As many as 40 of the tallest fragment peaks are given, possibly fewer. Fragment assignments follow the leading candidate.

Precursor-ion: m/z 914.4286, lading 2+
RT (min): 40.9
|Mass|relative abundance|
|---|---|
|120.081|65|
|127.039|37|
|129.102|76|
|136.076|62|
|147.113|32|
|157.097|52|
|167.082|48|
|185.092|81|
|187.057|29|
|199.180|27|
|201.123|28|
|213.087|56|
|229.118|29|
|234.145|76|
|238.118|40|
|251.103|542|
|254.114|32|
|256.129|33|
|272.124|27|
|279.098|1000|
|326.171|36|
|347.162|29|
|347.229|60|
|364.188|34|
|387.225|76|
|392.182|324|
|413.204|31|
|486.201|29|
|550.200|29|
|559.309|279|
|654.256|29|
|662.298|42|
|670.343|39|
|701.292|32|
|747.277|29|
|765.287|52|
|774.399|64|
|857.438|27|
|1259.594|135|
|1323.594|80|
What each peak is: 129.102 [y1-H2O], 136.076 [immonium Y], 147.113 [y1], 157.097 [internal-PS-CO], 167.082 [internal-PS-H2O], 185.092 [internal-PS], 201.123 [internal-LS], 213.087 [internal-PD], 229.118 [internal-DL], 234.145 [y2], 251.103 [a2], 254.114 [internal-PSS-H2O], 272.124 [internal-PSS], 279.098 [b2], 326.171 [internal-PDL], 347.229 [y3], 364.188 [a3], 392.182 [b3], 413.204 [internal-PDLS], 550.200 [internal-PSSM[Oxidation]M], 559.309 [y5], 662.298 [y12 2+], 670.343 [y6-NH3], 774.399 [y7], 1259.594 [y12-CH4SO], 1323.594 [y12]
Top candidate: DYLLPSSM[Oxidation]MSQPDLSK, 60%; or DYLLPSSMM[Oxidation]SQPDLSK, 40%
The site of the modification is ambiguous.
Source protein: 60S ribosomal protein (AA0117_g3753, A0A177DWF9)
Observed mass: 1826.843 Da

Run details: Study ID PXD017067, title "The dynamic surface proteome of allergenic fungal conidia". Recorded for this sample: organism: Alternaria alternata; material: resting conidia. The protease used was trypsin. Analysis was carried out on Q Exactive.